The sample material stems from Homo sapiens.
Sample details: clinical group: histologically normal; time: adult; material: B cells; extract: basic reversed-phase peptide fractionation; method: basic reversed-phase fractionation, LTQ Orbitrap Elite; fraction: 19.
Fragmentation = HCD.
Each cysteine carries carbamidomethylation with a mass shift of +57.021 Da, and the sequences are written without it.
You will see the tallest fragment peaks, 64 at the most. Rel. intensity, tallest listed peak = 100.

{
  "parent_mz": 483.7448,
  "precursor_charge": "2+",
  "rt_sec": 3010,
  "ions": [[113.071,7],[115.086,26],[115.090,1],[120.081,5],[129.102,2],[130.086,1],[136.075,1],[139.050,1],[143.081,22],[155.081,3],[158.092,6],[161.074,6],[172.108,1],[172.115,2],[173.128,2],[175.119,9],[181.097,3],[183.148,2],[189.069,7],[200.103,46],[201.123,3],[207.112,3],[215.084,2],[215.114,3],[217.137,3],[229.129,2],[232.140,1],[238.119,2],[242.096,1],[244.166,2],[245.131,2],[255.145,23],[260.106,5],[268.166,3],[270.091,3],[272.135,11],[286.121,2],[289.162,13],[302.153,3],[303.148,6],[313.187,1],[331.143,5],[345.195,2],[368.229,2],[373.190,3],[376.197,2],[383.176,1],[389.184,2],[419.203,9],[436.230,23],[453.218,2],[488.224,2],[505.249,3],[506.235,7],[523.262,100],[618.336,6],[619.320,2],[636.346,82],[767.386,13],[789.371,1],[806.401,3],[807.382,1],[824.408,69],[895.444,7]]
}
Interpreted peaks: 175.119 y_1 +R, 232.140 y_2 +G, 289.162 y_3 +G, 436.230 y_4 +F, 523.262 y_5 +S, 636.346 y_6 +L, 767.386 y_7 +M, 824.408 y_8 +G, 895.444 y_9 +A, 143.081 b_2 +AA, 200.103 b_3 +G, 331.143 b_4 +M, 158.092 y_1-17, 215.114 y_2-17, 272.135 y_3-17, 419.203 y_4-17, 505.249 y_5-18, 506.235 y_5-17, 618.336 y_6-18, 619.320 y_6-17, 806.401 y_8-18, 807.382 y_8-17, 115.086 a_2, 172.108 a_3, 303.148 a_4, 161.074 internal GM-28, 173.128 internal LS-28, 189.069 internal GM, 201.123 internal LS, 217.137 internal ML-28, 245.131 internal ML, 260.106 internal AGM, 302.153 internal GML, 373.190 internal AGML, 389.184 internal GMLS, 120.081 imm(F)
Rank 1: AAGMLSFGGR, very high
Modifications: none
Elemental formula: C41H67N13O12S
Theoretical neutral mass: 965.4753 Da
Precursor mass error: -0.2 ppm
Bond coverage: 9 of 9
Species: Homo sapiens
Residues whose order the peaks leave open: none